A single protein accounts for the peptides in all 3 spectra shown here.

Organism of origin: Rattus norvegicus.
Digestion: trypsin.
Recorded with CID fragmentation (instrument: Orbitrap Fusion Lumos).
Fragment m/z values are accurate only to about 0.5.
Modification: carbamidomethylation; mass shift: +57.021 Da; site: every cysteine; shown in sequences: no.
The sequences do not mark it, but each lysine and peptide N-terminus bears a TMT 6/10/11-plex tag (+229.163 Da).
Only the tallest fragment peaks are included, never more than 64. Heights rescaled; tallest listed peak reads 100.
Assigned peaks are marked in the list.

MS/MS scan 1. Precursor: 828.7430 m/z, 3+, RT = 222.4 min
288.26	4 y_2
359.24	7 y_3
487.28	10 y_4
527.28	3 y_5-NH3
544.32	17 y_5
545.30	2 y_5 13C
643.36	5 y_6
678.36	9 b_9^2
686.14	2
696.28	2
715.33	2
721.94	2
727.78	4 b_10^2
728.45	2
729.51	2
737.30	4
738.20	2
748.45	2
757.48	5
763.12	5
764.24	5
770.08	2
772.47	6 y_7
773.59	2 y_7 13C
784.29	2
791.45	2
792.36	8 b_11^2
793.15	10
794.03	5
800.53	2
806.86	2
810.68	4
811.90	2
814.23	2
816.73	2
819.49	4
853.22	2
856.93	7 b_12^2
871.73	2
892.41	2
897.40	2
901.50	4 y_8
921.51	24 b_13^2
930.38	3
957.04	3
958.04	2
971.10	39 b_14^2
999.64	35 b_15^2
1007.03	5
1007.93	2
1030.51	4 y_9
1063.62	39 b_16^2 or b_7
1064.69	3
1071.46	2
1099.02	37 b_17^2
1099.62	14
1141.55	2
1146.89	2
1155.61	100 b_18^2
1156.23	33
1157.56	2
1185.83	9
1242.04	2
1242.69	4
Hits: {"HFDSAYLYEVEEEVGQAIR": "99%"}

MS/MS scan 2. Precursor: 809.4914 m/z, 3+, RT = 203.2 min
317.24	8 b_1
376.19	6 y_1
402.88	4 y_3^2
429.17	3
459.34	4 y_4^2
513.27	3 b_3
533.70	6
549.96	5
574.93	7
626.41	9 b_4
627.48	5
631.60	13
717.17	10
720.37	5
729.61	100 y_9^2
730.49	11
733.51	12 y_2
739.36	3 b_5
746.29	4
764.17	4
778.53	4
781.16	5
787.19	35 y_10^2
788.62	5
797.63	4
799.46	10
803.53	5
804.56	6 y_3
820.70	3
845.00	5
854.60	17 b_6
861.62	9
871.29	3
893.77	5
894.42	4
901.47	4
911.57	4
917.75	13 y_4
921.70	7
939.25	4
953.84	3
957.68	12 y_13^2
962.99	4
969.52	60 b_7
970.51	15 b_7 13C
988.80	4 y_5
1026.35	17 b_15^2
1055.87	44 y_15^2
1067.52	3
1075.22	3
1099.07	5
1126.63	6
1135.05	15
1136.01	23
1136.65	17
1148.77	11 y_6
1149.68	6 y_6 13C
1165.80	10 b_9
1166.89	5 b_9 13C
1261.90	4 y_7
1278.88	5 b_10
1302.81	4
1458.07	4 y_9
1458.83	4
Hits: {"SPVLLDDPVLCAIAKK": "99%"}

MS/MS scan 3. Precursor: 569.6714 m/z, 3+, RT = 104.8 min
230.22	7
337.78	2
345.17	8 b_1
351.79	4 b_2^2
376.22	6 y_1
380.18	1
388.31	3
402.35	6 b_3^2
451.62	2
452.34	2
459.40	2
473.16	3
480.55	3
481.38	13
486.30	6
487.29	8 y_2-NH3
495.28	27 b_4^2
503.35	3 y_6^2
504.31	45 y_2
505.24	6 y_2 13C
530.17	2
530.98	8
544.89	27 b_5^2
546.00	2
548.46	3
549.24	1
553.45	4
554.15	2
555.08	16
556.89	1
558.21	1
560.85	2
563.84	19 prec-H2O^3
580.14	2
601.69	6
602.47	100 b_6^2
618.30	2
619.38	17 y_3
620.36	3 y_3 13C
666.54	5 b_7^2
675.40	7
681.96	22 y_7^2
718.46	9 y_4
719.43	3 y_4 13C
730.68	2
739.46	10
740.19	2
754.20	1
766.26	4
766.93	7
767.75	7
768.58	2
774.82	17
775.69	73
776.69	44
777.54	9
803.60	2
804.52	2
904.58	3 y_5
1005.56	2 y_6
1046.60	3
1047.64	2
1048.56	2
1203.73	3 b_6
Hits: {"DKTWVDQK": "99%"}

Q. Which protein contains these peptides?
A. 3-alpha-hydroxysteroid dehydrogenase (Akr1c9, P23457).

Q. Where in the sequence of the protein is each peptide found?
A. HFDSAYLYEVEEEVGQAIR (48-66), DKTWVDQK (224-231), SPVLLDDPVLCAIAKK (232-247).

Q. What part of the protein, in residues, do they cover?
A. 13% coverage, from 43 of 322 residues.